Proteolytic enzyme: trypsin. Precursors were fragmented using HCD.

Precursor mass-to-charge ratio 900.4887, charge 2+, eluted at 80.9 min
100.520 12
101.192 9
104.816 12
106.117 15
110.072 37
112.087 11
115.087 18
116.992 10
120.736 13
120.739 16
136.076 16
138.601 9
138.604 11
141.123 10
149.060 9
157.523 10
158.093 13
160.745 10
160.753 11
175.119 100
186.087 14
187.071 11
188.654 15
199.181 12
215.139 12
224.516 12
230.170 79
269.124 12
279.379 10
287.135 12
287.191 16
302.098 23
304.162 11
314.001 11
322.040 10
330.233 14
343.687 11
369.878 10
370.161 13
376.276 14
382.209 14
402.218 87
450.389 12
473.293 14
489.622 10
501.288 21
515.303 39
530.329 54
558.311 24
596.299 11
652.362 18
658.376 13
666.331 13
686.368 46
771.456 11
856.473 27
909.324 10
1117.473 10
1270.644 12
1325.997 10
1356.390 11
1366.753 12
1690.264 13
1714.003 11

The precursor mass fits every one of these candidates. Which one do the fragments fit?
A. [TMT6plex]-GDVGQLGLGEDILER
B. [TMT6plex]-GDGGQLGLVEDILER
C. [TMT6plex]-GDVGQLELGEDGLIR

[TMT6plex]-GDVGQLGLGEDILER (A).

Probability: 99%
Peak labels:
112.09 → imm. R-NH3
158.09 → y1-NH3
175.12 → y1
230.17 → tag ion
287.14 → y2-NH3
287.19 → b1
302.10 → int GED
304.16 → y2
402.22 → b2
473.29 → a3
501.29 → b3
530.33 → y4
558.31 → b4
658.38 → a5
686.37 → b5
856.47 → b7
1270.64 → b11